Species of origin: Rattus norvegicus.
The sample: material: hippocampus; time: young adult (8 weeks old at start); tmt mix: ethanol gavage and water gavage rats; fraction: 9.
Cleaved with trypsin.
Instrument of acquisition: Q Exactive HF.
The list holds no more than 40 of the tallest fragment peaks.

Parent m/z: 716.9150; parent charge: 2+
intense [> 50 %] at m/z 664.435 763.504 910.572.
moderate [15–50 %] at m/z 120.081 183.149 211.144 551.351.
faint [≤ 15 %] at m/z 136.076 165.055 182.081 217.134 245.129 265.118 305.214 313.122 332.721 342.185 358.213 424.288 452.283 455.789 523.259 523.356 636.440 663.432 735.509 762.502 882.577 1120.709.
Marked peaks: 182.081 y1 +Y; 313.122 y2 +M; 523.259 y4 +PL; 452.283 b1 +(+304.21)-F; 551.351 b2 +V; 664.435 b3 +L; 763.504 b4 +V; 910.572 b5 +F; 1120.709 b7 +PL; 424.288 a1; 523.356 a2; 636.440 a3; 735.509 a4; 882.577 a5; 183.149 int. PL-CO; 211.144 int. PL; 217.134 int. FP-CO; 245.129 int. FP; 342.185 int. PLM; 358.213 int. FPL; 120.081 immonium F; 136.076 immonium Y; 305.214 cleaved tag
Possible sequences:
#1 (+304.21)-FVLVFPLMY [firm, 99%]
Calculated mass: 1431.8161 Da | Precursor error: -0.4 ppm | Share of listed intensity explained: 98% | Bonds covered: 7 of 8 | Species: Rattus norvegicus | Neutral mass: 1431.815 Da | Residues the ladder does not order: P6-L7